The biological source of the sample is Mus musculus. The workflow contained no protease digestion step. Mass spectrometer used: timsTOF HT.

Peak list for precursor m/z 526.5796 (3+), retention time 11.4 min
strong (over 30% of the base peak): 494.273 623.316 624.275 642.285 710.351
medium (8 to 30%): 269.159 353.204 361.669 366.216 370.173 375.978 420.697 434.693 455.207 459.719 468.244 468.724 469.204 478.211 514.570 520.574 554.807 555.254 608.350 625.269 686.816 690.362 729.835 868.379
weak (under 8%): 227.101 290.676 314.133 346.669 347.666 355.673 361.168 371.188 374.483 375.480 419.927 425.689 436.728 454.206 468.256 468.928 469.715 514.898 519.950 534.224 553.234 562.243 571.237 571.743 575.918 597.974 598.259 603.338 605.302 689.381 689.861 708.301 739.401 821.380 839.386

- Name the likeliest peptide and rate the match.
  TSQHTSPESEGAPHL (prob. 0.99)

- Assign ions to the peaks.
  269.159 y2, 366.216 y3, 494.273 y5, 623.316 y6, 710.351 y7, 355.673 y7 2+, 839.386 y8, 468.724 y9 2+, 454.206 b4, 555.254 b5, 642.285 b6, 370.173 b7 2+, 868.379 b8, 434.693 b8 2+, 478.211 b9 2+, 571.237 b11 2+, 605.302 y6-H2O, 346.669 y7-H2O 2+, 821.380 y8-H2O, 459.719 y9-H2O 2+, 686.816 y13-NH3 2+, 729.835 y14-H2O 2+, 624.275 b6-H2O, 625.269 b6-NH3, 361.168 b7-H2O 2+, 425.689 b8-H2O 2+, 469.204 b9-H2O 2+, 534.224 b10-NH3 2+, 562.243 b11-H2O 2+, 520.574 precursor-H2O 3+, 227.101 internal PE, 314.133 internal SPE, 571.743 b11 2+ isotope

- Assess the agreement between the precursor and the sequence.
  Calc. m/z 526.5779, error +3.3 ppm.

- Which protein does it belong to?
  Epidermal growth factor receptor kinase substrate 8-like protein 2 (Eps8l2, Q99K30), residues 715 to 729.

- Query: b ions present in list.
  b4, b5, b6, b7, b8, b9 and b11.

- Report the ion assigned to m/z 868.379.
  It is b8 at m/z 868.379: the first 8 residues (TSQHTSPE), charge 1+.